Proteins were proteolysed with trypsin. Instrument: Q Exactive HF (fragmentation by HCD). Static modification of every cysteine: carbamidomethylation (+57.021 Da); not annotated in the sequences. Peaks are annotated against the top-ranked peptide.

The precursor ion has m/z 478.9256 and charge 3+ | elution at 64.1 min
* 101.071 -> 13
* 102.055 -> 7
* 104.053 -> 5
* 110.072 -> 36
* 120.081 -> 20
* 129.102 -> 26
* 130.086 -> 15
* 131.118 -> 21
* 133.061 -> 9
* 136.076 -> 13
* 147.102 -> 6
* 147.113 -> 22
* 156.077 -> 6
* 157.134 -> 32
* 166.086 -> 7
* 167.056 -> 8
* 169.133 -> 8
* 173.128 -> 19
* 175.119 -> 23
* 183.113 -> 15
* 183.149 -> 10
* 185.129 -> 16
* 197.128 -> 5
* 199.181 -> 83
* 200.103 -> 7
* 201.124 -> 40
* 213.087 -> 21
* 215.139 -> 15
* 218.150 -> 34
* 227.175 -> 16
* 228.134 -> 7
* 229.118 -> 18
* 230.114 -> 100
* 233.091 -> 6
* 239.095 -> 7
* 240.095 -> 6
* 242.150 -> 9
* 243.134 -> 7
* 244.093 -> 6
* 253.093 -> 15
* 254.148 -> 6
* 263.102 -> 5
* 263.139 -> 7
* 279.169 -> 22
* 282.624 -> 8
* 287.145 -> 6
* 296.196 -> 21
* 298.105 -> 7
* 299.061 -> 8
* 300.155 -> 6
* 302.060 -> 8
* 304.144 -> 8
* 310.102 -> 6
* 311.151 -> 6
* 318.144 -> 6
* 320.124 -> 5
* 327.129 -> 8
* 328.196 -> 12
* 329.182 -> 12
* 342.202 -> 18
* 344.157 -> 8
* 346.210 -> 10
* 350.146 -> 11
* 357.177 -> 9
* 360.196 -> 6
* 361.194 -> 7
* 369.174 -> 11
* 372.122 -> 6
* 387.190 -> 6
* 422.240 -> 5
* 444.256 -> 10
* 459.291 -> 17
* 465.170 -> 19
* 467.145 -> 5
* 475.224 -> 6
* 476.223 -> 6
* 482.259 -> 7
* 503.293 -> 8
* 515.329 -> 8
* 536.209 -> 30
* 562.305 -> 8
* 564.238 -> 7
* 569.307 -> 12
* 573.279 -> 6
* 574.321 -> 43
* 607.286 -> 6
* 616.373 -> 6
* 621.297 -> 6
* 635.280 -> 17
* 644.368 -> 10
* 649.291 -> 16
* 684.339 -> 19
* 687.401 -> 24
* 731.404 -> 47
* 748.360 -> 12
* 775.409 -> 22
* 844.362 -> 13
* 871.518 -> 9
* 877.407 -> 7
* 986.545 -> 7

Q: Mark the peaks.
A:
147.11	y1
218.15	y2
346.21	y3
459.29	y4
574.32	y5
687.40	y6
871.52	y8
986.55	y9
562.31	y10++
197.13	b2
564.24	b5
282.62	b5++
635.28	b6
318.14	b6++
748.36	b7
129.10	y1-H2O
130.09	y1-NH3
201.12	y2-NH3
328.20	y3-H2O
329.18	y3-NH3
169.13	a2
607.29	a6
300.16	internal-DAI
342.20	internal-IID
350.15	internal-PDH
357.18	internal-DLQ
465.17	internal-PDHD
536.21	internal-PDHDA
649.29	internal-PDHDAI
101.07	Imm-Q
110.07	Imm-H

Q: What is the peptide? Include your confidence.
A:
1. VPDHDAIIDLQAK | near certain

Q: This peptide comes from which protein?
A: Uncharacterized protein (CHLRE_06g268800v5, A0A2K3DN83), residues 85 to 97 (shared; other genes: 2).